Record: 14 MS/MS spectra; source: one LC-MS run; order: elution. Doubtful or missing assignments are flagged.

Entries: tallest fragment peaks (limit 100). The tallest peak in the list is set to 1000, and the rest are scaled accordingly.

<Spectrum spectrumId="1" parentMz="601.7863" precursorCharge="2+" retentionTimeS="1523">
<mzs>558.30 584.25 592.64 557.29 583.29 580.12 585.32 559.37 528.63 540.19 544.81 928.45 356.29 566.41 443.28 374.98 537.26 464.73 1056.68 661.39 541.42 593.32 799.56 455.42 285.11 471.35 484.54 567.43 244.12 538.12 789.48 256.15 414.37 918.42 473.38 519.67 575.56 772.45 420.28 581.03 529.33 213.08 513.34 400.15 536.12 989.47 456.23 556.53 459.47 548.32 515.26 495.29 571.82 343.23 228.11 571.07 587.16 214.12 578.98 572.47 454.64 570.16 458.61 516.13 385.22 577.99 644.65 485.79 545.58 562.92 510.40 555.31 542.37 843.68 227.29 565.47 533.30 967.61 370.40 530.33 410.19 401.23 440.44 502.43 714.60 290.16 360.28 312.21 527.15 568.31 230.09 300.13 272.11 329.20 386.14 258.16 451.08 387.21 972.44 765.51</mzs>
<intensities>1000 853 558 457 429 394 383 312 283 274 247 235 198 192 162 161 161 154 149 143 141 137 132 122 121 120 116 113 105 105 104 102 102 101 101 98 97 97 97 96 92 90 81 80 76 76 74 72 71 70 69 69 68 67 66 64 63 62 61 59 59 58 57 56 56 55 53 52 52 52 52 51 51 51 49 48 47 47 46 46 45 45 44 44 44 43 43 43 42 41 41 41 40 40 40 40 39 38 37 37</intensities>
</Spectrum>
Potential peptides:
- [+43.0058]-AVAEQKEEQGA - 80%
- none of these - 20%
Measured neutral mass: 1201.558 Da
Ions assigned: 592.64 = precursor-H2O++; 557.29 = b10++; 544.81 = y10++; 928.45 = b8; 1056.68 = b9; 661.39 = y6; 799.56 = b7; 285.11 = b3; 789.48 = y7; 414.37 = b4; 918.42 = y8; 772.45 = y7-NH3; 989.47 = y9; 515.26 = y5-H2O; 533.30 = y5; 972.44 = y9-NH3

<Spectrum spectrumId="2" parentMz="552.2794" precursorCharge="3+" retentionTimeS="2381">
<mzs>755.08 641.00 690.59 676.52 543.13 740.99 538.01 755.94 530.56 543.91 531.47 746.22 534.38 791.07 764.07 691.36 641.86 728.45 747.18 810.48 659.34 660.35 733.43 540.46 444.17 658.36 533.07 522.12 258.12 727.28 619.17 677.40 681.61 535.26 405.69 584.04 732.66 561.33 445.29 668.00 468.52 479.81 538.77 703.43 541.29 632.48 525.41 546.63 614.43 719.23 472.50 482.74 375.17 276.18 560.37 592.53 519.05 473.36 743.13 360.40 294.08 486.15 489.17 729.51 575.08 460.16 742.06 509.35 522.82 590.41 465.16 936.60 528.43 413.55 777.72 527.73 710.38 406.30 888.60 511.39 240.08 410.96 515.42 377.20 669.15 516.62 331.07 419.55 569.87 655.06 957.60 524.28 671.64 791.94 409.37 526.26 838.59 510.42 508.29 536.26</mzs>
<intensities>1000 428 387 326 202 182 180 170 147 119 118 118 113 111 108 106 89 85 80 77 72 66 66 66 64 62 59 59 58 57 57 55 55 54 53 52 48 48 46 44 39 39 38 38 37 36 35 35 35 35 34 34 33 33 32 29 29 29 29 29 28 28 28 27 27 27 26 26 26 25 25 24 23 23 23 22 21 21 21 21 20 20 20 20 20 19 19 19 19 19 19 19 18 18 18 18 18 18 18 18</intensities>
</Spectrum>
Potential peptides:
- [+43.0058]-GGRRYSPFTTNVEK - 75%
- none of these - 25%
Measured neutral mass: 1653.816 Da
Ions assigned: 755.08 = b13++; 641.00 = b11++; 690.59 = b12++; 746.22 = b13-H2O++ or b13-NH3++; 375.17 = y3; 276.18 = y2; 489.17 = y4; 590.41 = y5

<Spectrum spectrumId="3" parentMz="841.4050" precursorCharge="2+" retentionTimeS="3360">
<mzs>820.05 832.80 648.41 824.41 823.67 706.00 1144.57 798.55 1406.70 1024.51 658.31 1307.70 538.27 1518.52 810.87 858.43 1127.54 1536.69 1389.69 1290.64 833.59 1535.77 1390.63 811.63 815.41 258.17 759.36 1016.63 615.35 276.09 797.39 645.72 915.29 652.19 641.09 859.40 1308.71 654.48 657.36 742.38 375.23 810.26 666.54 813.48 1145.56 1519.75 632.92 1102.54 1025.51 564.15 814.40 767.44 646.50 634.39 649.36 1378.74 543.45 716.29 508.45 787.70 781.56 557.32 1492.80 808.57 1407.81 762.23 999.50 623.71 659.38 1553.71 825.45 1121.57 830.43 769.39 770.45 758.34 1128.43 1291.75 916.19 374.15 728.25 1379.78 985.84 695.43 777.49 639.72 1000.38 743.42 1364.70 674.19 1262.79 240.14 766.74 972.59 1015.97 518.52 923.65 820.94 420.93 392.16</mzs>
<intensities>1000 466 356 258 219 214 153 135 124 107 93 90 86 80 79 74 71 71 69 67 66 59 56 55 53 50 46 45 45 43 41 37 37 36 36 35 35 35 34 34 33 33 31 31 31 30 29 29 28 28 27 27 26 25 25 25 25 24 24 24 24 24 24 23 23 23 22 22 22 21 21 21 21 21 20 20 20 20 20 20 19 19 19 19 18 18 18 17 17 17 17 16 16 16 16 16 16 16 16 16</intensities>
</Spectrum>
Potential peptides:
- [+43.0058]-VEDRDTVGTQYVEK - 90%
Measured neutral mass: 1680.795 Da | Stretches of unproven order: V1-E2, R4-D5
Ions assigned: 832.80 = precursor-H2O++; 648.41 = y11++; 824.41 = y7; 706.00 = y12++; 1144.57 = b10; 1406.70 = b12; 1024.51 = y9; 658.31 = b5; 1307.70 = b11; 538.27 = y4; 858.43 = b7; 1127.54 = b10-NH3; 1389.69 = b12-NH3; 1290.64 = b11-NH3; 1535.77 = b13; 1390.63 = b12-NH3 isotope; 258.17 = y2-H2O; 759.36 = b6; 1016.63 = b9; 276.09 = y2; 859.40 = b7 isotope; 1308.71 = b11 isotope; 742.38 = b6-NH3; 375.23 = y3; 1145.56 = b10 isotope; 1025.51 = y9 isotope; 767.44 = y6; 1407.81 = b12 isotope; 999.50 = b9-NH3; 659.38 = b5 isotope; 825.45 = y7 isotope; 1121.57 = y10-H2O; 830.43 = a7; 1128.43 = b10-NH3 isotope; 1291.75 = b11-NH3 isotope; 1000.38 = b9-NH3 isotope; 743.42 = b6-NH3 isotope

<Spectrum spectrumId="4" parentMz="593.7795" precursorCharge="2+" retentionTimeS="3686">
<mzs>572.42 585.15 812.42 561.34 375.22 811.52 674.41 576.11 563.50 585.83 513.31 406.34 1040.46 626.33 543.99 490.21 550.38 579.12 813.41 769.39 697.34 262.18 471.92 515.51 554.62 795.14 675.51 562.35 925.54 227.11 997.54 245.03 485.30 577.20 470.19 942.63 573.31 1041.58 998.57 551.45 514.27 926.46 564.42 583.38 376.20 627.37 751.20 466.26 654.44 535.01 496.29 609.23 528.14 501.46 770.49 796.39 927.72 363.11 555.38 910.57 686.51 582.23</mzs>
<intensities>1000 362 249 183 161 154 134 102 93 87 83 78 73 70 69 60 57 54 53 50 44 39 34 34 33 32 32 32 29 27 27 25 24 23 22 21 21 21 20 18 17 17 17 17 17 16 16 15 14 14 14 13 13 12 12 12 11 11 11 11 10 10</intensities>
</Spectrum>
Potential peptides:
- [+43.0058]-GGSMHIADLDK - 80%
- none of these - 20%
Measured neutral mass: 1185.544 Da
Ions assigned: 585.15 = precursor-H2O++; 812.42 = b8; 561.34 = y5; 375.22 = y3; 811.52 = y7; 674.41 = y6; 513.31 = b5; 406.34 = y7++; 1040.46 = b10; 626.33 = b6; 543.99 = y10++; 490.21 = y4; 813.41 = b8 isotope; 697.34 = b7; 262.18 = y2; 471.92 = y8++; 515.51 = y9++; 675.51 = y6 isotope; 562.35 = y5 isotope; 227.11 = b3-H2O; 245.03 = b3; 485.30 = a5; 942.63 = y8; 1041.58 = b10 isotope; 514.27 = b5 isotope; 627.37 = b6 isotope

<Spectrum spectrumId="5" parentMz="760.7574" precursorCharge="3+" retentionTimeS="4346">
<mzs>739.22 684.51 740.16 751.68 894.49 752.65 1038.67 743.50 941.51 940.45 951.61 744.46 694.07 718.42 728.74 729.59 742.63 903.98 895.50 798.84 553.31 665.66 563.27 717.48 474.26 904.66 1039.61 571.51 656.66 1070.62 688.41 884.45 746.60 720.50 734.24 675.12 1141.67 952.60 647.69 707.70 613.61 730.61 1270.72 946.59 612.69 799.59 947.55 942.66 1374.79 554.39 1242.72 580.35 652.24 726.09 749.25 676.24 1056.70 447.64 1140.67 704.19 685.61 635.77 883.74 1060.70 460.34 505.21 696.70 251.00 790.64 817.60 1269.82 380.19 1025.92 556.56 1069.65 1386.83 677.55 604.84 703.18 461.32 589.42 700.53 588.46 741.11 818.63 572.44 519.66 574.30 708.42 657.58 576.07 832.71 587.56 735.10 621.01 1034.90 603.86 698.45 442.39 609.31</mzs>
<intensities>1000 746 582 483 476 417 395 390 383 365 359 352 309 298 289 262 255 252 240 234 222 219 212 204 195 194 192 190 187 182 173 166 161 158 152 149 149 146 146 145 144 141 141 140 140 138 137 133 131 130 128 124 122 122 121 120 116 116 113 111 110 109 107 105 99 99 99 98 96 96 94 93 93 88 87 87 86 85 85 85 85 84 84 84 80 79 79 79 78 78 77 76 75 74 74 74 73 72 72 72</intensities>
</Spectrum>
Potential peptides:
- IVETAK[+43.0058]RSGASVSGPIPLPTEK - 80%
- [+43.0058]-IVETAKRSGASVSGPIPLPTEK - 5%
Measured neutral mass: 2279.250 Da
Ions assigned for the leading candidate: 684.51 = y6; 894.49 = y8; 1038.67 = y10; 951.61 = y9; 694.07 = b14++; 742.63 = b15++; 903.98 = b18++; 895.50 = y8 isotope; 798.84 = b16++ or y16++; 665.66 = b13++; 474.26 = y4; 720.50 = y15++; 1242.72 = b12; 1056.70 = b10; 685.61 = y6 isotope; 1386.83 = b14; 587.56 = y5; 1034.90 = y20++; 603.86 = y12-H2O++

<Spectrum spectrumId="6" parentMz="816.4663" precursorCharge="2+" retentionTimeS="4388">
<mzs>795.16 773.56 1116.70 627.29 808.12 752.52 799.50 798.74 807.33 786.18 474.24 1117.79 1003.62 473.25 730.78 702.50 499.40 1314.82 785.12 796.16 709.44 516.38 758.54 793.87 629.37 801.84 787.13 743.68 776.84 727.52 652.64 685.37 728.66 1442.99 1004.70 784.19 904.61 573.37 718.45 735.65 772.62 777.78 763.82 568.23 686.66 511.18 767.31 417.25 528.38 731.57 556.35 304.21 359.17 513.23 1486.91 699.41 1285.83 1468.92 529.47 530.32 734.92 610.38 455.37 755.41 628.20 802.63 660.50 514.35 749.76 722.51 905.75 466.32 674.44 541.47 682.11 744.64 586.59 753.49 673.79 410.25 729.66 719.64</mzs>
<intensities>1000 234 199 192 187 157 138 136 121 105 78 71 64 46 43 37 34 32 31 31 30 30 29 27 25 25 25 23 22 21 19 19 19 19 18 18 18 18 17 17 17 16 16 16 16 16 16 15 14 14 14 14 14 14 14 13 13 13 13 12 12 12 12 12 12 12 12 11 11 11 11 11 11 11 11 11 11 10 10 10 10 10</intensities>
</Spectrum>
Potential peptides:
- VWIYRGEVLPTK[+43.0058]K - 70%
- VWIYRGEVLPTKK[+43.0058] - 15%
Measured neutral mass: 1630.918 Da
Ions assigned for the leading candidate: 1116.70 = b9; 807.33 = precursor-H2O++; 1117.79 = b9 isotope; 1003.62 = b8; 499.40 = y4-NH3; 1314.82 = b11; 516.38 = y4; 758.54 = b6-NH3; 629.37 = y5; 743.68 = b12++; 1004.70 = b8 isotope

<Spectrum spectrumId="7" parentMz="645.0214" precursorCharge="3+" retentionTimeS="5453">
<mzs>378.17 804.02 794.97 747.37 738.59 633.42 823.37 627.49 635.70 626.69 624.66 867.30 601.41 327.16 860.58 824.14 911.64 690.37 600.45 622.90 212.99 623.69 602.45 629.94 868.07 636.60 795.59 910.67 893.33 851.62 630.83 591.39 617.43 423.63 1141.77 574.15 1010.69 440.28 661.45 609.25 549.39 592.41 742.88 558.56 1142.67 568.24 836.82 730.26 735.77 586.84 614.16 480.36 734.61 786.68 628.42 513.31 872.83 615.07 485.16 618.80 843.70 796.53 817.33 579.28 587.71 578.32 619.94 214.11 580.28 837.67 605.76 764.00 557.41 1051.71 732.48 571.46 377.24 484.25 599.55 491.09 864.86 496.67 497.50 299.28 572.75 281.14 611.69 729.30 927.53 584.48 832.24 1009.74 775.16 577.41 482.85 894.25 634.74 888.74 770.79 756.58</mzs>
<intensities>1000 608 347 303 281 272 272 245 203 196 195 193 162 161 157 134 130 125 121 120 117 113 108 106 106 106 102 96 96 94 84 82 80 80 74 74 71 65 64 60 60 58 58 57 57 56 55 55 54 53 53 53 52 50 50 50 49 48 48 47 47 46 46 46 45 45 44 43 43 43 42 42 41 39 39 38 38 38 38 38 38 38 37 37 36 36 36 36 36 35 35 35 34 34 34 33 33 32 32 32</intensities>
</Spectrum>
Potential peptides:
- [+43.0058]-GLILNTPHNPTGTVLSQK - 85%
- none of these - 15%
Measured neutral mass: 1932.042 Da | Stretches of unproven order: G1-L2, T6-P7, H8-T11, T13-K18
Ions assigned: 804.02 = y15++; 794.97 = y15-H2O++; 747.37 = y14++; 738.59 = y14-H2O++; 601.41 = b11++; 327.16 = b3; 860.58 = y16++; 690.37 = y13++; 629.94 = b12++; 851.62 = y16-H2O++; 591.39 = y11++; 440.28 = b4; 732.48 = y7; 299.28 = a3

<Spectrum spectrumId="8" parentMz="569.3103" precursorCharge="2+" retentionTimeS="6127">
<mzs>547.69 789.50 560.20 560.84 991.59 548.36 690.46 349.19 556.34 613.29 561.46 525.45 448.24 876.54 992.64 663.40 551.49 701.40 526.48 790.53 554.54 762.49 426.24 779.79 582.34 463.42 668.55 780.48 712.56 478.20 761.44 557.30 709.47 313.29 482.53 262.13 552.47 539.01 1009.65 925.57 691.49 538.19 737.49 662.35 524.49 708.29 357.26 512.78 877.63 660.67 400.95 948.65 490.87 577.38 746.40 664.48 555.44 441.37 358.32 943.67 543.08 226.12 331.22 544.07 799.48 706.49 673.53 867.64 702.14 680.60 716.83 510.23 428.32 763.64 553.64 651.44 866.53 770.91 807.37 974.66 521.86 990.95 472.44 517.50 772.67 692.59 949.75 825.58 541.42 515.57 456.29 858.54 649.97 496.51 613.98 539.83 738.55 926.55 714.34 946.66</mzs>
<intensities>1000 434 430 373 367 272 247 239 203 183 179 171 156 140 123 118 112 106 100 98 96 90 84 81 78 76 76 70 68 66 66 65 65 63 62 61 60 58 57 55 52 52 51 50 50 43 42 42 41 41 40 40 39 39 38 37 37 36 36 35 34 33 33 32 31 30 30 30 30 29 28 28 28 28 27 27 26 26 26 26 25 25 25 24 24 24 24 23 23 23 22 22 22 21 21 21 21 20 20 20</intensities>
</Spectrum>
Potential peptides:
- [+43.0058]-MFRVLVSDK - 90%
Measured neutral mass: 1136.606 Da | Stretches of unproven order: M1-R3
Ions assigned: 789.50 = b6; 560.20 = precursor-H2O++; 991.59 = b8; 690.46 = b5; 349.19 = y3; 561.46 = y5; 448.24 = y4; 876.54 = b7; 992.64 = b8 isotope; 790.53 = b6 isotope; 478.20 = b3; 262.13 = y2; 691.49 = b5 isotope; 877.63 = b7 isotope; 577.38 = b4; 799.48 = y7-NH3; 858.54 = b7-H2O

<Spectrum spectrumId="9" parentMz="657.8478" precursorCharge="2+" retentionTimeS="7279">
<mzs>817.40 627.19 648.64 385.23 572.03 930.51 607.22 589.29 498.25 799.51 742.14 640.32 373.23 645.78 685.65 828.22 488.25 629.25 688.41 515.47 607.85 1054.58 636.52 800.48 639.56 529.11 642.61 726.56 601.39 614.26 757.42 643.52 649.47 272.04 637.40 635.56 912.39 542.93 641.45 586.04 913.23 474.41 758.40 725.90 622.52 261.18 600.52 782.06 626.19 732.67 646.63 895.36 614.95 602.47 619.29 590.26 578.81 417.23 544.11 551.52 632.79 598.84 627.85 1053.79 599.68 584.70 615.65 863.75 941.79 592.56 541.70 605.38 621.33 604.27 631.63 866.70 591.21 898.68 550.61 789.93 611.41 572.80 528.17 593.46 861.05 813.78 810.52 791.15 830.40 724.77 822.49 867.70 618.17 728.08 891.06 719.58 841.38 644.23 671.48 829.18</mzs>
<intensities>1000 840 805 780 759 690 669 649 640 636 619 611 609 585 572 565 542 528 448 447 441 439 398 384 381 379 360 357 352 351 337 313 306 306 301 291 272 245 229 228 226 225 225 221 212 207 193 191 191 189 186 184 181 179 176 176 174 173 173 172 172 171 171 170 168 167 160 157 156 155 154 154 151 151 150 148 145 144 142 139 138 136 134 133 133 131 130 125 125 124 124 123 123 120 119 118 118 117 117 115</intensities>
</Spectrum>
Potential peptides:
- [+43.0058]-DLLIEVDGGVNK - 90%
Measured neutral mass: 1313.681 Da | Stretches of unproven order: G9-V10, N11-K12
Ions assigned: 817.40 = y8; 627.19 = b5; 648.64 = precursor-H2O++; 385.23 = b3; 930.51 = y9; 589.29 = y6; 498.25 = b4; 688.41 = y7; 1054.58 = b10; 726.56 = b6; 272.04 = b2; 474.41 = y5; 261.18 = y2; 590.26 = y6 isotope; 578.81 = y11++; 417.23 = y4; 841.38 = b7

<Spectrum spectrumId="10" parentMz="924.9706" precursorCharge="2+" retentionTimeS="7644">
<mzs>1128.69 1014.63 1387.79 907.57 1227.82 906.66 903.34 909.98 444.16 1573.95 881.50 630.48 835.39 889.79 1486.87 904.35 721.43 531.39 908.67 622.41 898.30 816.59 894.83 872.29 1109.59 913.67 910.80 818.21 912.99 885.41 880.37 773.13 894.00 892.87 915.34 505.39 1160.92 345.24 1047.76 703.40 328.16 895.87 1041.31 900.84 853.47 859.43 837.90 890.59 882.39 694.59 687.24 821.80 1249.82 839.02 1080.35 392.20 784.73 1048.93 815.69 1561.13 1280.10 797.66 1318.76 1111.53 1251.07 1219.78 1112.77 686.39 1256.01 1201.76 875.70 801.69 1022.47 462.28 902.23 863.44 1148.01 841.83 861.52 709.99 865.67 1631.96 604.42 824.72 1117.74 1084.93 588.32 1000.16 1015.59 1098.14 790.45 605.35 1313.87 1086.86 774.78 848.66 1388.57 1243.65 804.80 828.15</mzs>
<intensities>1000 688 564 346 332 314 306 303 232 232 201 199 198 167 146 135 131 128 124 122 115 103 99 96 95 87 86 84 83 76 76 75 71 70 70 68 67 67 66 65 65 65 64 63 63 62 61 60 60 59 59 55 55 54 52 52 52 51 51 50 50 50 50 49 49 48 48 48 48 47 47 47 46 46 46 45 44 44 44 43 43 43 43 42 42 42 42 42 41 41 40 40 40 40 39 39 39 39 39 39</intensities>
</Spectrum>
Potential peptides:
- [+57.0215]-FASVC[+57.0215]VNPTWVELAAK - 50%
- none of these - 50%
Measured neutral mass: 1847.927 Da
Ions assigned: 1128.69 = y10; 1014.63 = y9; 1387.79 = y12; 1227.82 = y11; 1573.95 = y14; 630.48 = y6; 835.39 = b7; 1486.87 = y13; 721.43 = b6; 531.39 = y5; 622.41 = b5; 816.59 = y7; 345.24 = b3-H2O; 703.40 = b6-H2O; 1318.76 = b11; 1219.78 = b10; 462.28 = b4; 1631.96 = b14; 604.42 = b5-H2O

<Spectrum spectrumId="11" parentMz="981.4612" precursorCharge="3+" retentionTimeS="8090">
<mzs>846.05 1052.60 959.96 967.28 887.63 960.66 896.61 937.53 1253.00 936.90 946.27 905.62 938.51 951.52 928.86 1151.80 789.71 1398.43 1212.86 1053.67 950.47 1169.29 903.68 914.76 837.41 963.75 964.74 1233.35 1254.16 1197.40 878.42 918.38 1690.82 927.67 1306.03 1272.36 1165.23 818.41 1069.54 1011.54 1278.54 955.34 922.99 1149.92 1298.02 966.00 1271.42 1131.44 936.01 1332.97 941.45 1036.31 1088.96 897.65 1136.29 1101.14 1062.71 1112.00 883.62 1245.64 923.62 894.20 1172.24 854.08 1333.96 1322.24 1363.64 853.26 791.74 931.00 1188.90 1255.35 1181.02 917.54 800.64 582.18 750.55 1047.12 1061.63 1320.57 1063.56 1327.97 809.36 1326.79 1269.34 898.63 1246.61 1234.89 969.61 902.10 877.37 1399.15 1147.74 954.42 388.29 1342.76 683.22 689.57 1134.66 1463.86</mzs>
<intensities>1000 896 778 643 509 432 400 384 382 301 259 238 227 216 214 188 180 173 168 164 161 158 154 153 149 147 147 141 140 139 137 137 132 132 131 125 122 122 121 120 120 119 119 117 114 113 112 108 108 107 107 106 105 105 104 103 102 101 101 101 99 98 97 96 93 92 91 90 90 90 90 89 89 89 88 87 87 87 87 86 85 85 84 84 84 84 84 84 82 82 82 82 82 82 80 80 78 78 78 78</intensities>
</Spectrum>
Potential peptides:
- [+43.0058]-EMMFTSNQAHDQNITVFSESLTGAIK - 75%
- none of these - 25%
Measured neutral mass: 2941.362 Da
Ions assigned: 846.05 = b14++; 1052.60 = y10; 887.63 = b15-H2O++ or y9-H2O; 896.61 = b15++; 1253.00 = y12; 936.90 = b16-H2O++; 946.27 = b16++; 905.62 = y9; 1151.80 = y11; 789.71 = b13++; 1053.67 = y10 isotope; 1254.16 = y12 isotope; 1690.82 = b14; 818.41 = y8; 1278.54 = b22++; 966.00 = y18++; 582.18 = b4; 1320.57 = y24++; 1269.34 = b22-H2O++; 388.29 = y4; 683.22 = b5; 689.57 = y7; 1134.66 = y11-NH3; 1463.86 = b12

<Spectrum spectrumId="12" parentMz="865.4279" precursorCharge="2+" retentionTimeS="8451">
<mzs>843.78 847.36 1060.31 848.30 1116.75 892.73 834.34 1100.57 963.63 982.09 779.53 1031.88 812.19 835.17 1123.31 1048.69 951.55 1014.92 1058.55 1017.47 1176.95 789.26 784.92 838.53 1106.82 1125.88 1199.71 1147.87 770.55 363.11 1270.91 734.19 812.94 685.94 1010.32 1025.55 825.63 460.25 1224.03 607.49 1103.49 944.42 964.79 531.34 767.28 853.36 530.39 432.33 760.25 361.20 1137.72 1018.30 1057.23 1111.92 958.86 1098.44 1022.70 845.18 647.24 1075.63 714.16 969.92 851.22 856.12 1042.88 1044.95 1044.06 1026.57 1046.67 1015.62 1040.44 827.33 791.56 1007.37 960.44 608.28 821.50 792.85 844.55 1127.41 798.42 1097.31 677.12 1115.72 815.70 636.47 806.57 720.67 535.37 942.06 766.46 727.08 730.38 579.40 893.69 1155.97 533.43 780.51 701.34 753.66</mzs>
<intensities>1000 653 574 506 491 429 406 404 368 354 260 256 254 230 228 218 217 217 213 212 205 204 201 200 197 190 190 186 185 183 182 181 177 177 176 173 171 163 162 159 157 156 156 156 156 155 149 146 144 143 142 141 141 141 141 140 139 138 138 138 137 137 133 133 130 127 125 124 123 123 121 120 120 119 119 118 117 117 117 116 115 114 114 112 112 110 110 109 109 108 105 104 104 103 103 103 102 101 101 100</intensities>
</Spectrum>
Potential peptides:
- [+43.0058]-GMEVAVHAIGDLAFEK - 75%
- none of these - 25%
Measured neutral mass: 1728.841 Da
Ions assigned: 892.73 = y8; 1100.57 = y10; 963.63 = y9; 779.53 = y7; 951.55 = b9; 838.53 = b8; 1199.71 = y11; 1270.91 = y12; 460.25 = b4; 607.49 = y5; 964.79 = y9 isotope; 531.34 = b5; 432.33 = a4; 361.20 = b3; 815.70 = y15++; 893.69 = y8 isotope; 780.51 = y7 isotope

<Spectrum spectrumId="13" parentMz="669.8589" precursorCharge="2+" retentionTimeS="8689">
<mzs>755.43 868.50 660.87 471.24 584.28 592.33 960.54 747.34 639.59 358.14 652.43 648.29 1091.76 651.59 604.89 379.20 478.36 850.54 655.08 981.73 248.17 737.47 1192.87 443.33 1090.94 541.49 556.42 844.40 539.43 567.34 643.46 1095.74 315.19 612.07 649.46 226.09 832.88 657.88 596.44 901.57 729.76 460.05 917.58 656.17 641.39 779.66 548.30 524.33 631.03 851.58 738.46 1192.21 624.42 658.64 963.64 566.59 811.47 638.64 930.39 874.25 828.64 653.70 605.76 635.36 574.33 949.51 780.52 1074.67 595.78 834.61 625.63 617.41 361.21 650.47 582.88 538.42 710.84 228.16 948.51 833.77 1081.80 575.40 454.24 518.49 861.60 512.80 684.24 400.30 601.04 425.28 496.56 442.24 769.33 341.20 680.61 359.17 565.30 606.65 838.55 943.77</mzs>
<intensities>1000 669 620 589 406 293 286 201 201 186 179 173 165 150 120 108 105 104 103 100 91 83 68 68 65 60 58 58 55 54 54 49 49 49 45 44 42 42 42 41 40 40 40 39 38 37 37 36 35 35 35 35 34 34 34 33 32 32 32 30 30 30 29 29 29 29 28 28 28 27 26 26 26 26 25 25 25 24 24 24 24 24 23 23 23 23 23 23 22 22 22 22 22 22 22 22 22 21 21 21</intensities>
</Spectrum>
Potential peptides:
- [+43.0058]-SLNLLYNVMTK - 90%
Measured neutral mass: 1337.703 Da | Stretches of unproven order: L2-N3, T10-K11
Ions assigned: 755.43 = y6; 868.50 = y7; 660.87 = precursor-H2O++; 471.24 = b4; 584.28 = b5; 592.33 = y5; 960.54 = b8; 747.34 = b6; 358.14 = b3; 1091.76 = b9; 604.89 = y10++; 379.20 = y3; 478.36 = y4; 850.54 = y7-H2O; 981.73 = y8; 248.17 = y2; 737.47 = y6-H2O; 443.33 = a4; 556.42 = a5; 844.40 = b7-NH3; 567.34 = b5-NH3; 226.09 = b2-H2O; 851.58 = y7-H2O isotope; 963.64 = y8-H2O; 574.33 = y5-H2O; 361.21 = y3-H2O; 454.24 = b4-NH3; 861.60 = b7; 341.20 = b3-NH3; 359.17 = b3 isotope

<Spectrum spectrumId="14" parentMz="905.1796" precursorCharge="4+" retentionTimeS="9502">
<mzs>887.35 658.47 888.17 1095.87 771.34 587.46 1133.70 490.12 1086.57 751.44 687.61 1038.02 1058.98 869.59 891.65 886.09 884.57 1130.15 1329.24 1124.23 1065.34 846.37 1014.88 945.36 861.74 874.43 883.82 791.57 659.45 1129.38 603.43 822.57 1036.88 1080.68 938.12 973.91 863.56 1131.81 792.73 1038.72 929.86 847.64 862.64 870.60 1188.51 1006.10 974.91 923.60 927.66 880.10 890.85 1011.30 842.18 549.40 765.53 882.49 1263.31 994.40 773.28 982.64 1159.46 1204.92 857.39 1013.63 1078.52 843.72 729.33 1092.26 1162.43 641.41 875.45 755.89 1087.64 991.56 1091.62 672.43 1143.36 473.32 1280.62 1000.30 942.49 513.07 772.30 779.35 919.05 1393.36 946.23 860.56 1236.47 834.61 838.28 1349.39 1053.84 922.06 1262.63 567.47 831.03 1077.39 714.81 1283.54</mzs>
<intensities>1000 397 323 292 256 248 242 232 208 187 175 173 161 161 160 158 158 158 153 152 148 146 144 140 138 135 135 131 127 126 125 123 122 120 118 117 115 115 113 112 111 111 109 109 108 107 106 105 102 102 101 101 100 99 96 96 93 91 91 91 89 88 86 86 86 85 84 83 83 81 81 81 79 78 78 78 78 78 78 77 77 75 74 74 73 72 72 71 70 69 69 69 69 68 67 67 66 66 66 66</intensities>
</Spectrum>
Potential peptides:
- [+43.0058]-MSDLLQDVNQQLDQTANTLESTDQDIANQIRG - 85%
- none of these - 15%
Measured neutral mass: 3616.689 Da | Stretches of unproven order: M1-L4, L5-D7, N9-D13, A16-N17, T18-T22, D23-D25, N28-G32
Ions assigned: 658.47 = y6; 771.34 = y7; 587.46 = y5; 490.12 = b4; 1086.57 = b19++ or y20-H2O++; 1038.02 = y19++; 846.37 = b7; 945.36 = b8; 659.45 = y6 isotope; 1129.38 = y10; 973.91 = y18++; 923.60 = y17++; 772.30 = y7 isotope; 946.23 = b8 isotope; 831.03 = y15++

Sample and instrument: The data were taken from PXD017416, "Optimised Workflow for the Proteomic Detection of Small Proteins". Sample origin: Bacillus subtilis subsp. subtilis str. 168. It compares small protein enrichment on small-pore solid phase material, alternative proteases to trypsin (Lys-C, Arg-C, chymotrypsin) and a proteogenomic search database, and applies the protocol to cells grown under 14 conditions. Proteolytic enzyme: trypsin. MS2 fragmentation method: CID. Fragment m/z values are accurate only to about 0.5.